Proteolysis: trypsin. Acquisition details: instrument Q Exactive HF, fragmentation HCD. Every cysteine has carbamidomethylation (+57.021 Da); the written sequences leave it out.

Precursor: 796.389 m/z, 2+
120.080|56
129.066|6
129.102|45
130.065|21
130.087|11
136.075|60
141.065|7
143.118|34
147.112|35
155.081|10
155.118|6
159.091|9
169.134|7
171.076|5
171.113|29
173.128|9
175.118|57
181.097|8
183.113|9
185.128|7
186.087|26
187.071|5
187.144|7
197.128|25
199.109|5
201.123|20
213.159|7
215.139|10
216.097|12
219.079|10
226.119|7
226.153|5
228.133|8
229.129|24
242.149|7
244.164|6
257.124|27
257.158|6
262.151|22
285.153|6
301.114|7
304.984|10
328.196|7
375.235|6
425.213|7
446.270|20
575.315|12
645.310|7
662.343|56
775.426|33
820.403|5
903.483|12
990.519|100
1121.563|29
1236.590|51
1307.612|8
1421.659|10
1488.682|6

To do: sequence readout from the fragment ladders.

The precursor ion (m/z 796.389, charge 2+) has a neutral mass of 1590.763 Da.

y ladder, starting at 19.018 for water plus a proton, read from the C-terminus:
y1 175.118: +156.100 = R
y2 262.151: +87.033 = S
y3 375.235: +113.084 = L/I
y4 446.270: +71.035 = A
y5 575.315: +129.045 = E
y6 662.343: +87.028 = S
y7 775.426: +113.083 = L/I
y8 903.483: +128.057 = Q
y9 990.519: +87.036 = S
y10 1121.563: +131.044 = M
y11 1236.590: +115.027 = a gap consistent with D
y12 1307.612: +71.022 = A
y 1421.659: +114.047 = a gap consistent with N, or G + G
The whole peptide (MH+) lies 170.11 above the last y ion, matching possibly A + V, or G + L/I

Series: b; read from: N-terminus; start: a proton (1.007):
b2 171.113: +170.106 = possibly A + V, or G + L/I
b3 228.133: +57.020 = G
b4 285.153: +57.020 = G

These steps get as far as [gap 170.106]GGA[gap 115.027]MSQLSEALSR, leaving the gaps open. Leu and Ile weigh the same, so both are written L.

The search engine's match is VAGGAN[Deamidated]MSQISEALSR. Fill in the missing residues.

Gap 170.106 -> VA (170.106)
Gap 115.027 -> N[Deamidated] (115.027)
Peptide mass: 1590.767 Da (calculated).

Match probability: 99%
Peak labels:
- 990.519: y9
- 175.118: y1
- 662.343: y6
- 1236.590: y11
- 143.118: a2
- 775.426: y7
- 171.113: b2
- 1121.563: y10
- 257.124: internal AGGA
- 186.087: internal AGG
- 262.151: y2
- 446.270: y4
- 201.123: internal IS
- 575.315: y5
- 903.483: y8
- 216.097: internal SQ
- 219.079: internal MS
- 1421.659: y14
- 173.128: internal IS-CO
- 183.113: internal IS-H2O
- 228.133: b3
- 1307.612: y12
- 645.310: y6-NH3
- 242.149: internal QI
- 185.128: internal AL
- 301.114: internal GGAN[Deamidated]
- 257.158: a4
- 285.153: b4
- 129.066: internal AG
- 375.235: y3
- 187.071: internal AN[Deamidated]